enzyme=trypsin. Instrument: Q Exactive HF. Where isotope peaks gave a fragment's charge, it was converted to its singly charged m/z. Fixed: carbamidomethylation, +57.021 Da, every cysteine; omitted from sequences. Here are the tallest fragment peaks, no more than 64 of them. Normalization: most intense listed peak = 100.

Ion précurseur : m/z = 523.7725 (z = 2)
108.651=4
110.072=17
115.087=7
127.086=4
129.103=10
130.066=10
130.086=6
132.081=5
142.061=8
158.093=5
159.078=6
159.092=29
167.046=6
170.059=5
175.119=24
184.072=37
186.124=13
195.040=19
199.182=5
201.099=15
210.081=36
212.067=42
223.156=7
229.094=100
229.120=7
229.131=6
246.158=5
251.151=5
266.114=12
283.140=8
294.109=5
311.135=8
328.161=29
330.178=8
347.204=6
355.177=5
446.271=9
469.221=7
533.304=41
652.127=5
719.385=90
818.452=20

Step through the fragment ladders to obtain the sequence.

Precursor m/z 523.7725 at 2+ works out to 1045.530 Da neutral mass.

For the y series, read from the C-terminus and start from water plus a proton (19.018):
y1 175.119: +156.101 = R
y2 246.158: +71.039 = A
y3 347.204: +101.046 = T
y4 446.271: +99.067 = V
y5 533.304: +87.033 = S
y6 719.385: +186.081 = W
y7 818.452: +99.067 = V
Beyond the last y ion, up to the whole peptide (MH+): 228.09 = tentatively M + P, or N + N, order unknown

b-ion ladder, read starting at the N-terminus, from a single proton (1.007):
b2 229.094: +228.087 = tentatively M + P, or N + N, order unknown
b3 328.161: +99.067 = V

Result: <gap 228.087>VWSVTAR, incomplete where a mass is shown.

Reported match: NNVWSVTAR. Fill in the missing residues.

228.087 = NN (calculated 228.086)
Calculated mass 1045.530 Da; observed 1045.530 Da.

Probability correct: 0.99
Annotated peaks: 158.09 [y1-NH3], 159.09 [Imm-W], 175.12 [y1], 201.10 [a2], 212.07 [b2-NH3], 229.09 [b2], 229.13 [y2-NH3], 246.16 [y2], 311.14 [b3-NH3], 328.16 [b3], 330.18 [y3-NH3], 347.20 [y3], 446.27 [y4], 533.30 [y5], 719.39 [y6], 818.45 [y7]